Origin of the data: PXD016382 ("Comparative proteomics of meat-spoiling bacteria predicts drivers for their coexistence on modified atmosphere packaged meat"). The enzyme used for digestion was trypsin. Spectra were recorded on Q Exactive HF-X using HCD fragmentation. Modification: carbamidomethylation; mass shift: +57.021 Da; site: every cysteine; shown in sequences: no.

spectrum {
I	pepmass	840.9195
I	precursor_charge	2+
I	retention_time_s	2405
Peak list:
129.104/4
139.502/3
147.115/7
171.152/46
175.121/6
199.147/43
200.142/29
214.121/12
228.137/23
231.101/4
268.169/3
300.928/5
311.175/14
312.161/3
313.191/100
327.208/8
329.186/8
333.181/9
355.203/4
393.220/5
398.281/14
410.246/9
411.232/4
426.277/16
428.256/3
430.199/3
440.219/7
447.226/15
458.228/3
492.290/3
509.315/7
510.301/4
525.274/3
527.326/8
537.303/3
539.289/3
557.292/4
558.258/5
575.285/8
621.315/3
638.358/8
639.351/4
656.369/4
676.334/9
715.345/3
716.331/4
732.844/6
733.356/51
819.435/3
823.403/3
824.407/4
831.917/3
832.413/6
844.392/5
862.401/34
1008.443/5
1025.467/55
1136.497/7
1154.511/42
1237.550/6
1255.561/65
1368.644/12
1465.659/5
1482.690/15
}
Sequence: VVNLTEYEGTQNGEK
Certainty: high, 99%
Chemical formula: C71H113N19O28 | Calculated monoisotopic mass: 1679.8002 Da | Mass error: +14.4 ppm | Intensity explained: 90% | Protein match: Oxidoreductase (CKN69_06945, A0A7Z8CYG9) | Protein positions: 232-246
Peak identities: y1-H2O = 129.10, y1 = 147.12, a2 = 171.15, b2 = 199.15, int NL-CO = 200.14, int VN = 214.12, int NL = 228.14, int TE = 231.10, int NLT-H2O = 311.18, b3 = 313.19, int VNL = 327.21, int NLT = 329.19, y3 = 333.18, a4 = 398.28, b4 = 426.28, int VNLT = 428.26, y4-NH3 = 430.20, y4 = 447.23, int NLTE = 458.23, b5-H2O = 509.32, b5-NH3 = 510.30, b5 = 527.33, y5-NH3 = 558.26, y5 = 575.29, b6-H2O = 638.36, b6 = 656.37, y6 = 676.33, y7-H2O = 715.35, y7-NH3 = 716.33, y13-H2O(2+) = 732.84, y7 = 733.36, b7 = 819.44, parent-H2O(2+) = 831.92, parent-NH3(2+) = 832.41, y8-H2O = 844.39, y8 = 862.40, y9-NH3 = 1008.44, y9 = 1025.47, y10-H2O = 1136.50, y10 = 1154.51, y11-H2O = 1237.55, y11 = 1255.56, y12 = 1368.64, y13-NH3 = 1465.66, y13 = 1482.69